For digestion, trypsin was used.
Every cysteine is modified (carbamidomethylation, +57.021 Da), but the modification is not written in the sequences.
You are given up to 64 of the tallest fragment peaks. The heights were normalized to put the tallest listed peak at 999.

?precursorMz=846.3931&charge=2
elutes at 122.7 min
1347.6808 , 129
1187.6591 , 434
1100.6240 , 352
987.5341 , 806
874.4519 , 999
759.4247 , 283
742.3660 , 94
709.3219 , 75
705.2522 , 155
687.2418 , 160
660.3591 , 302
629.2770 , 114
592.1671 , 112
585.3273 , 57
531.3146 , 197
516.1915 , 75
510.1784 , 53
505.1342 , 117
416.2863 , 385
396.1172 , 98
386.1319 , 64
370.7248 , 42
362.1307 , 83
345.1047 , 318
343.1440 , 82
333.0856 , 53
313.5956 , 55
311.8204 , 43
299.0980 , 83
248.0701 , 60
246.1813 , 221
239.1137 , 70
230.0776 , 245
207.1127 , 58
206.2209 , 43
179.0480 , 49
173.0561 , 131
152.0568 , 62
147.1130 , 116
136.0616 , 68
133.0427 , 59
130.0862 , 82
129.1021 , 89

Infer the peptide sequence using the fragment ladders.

Precursor: m/z 846.3931; charge: 2+; neutral mass: 1690.772 Da.

y series, read from the C-terminus, beginning at water plus a proton (19.018):
y1 147.1130: +128.0952 = K
y2 246.1813: +99.0683 = V
y4 416.2863: +170.1050 = a gap, perhaps A + V, or G + L/I
y5 531.3146: +115.0283 = D
y6 660.3591: +129.0445 = E
y7 759.4247: +99.0656 = V
y8 874.4519: +115.0272 = D
y9 987.5341: +113.0822 = L/I
y10 1100.6240: +113.0899 = L/I
y11 1187.6591: +87.0351 = S
y12 1347.6808: +160.0217 = C(+57.02)
Interval from the last y ion to the full peptide (MH+): 344.10 = residues left unassigned

b-ion ladder, read starting at the N-terminus, from a single proton (1.007):
b2 173.0561: +172.0488 = a gap, perhaps D + G
b3 230.0776: +57.0215 = G
b4 345.1047: +115.0271 = D
b5 505.1342: +160.0295 = C(+57.02)
b6 592.1671: +87.0329 = S
b7 705.2522: +113.0851 = L/I

Combined: [172.0488 Da]GDCSLLDVED[170.1050 Da]VK. These steps give only the mass of each gap. Any L could be I.

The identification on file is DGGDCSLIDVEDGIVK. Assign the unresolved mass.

The gap of 172.0488 is DG, calculated 172.048.
The gap of 170.1050 is GI, calculated 170.106.
Total: 1690.772 Da calculated, 1690.772 Da from the precursor.

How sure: firm, 99%
Interpreted peaks: y8 874.45 | y9 987.53 | y11 1187.66 | y4 416.29 | y10 1100.62 | b4 345.10 | y6 660.36 | y7 759.42 | b3 230.08 | y2 246.18 | y5 531.31 | b7-H2O 687.24 | b7 705.25 | b2 173.06 | y12 1347.68 | b5 505.13 | y1 147.11 | b6 592.17 | y1-H2O 129.10 | y1-NH3 130.09 | CS internal 248.07 | immonium C(cam) 133.04 | y11-H2O 2+ 585.33 | GDC internal 333.09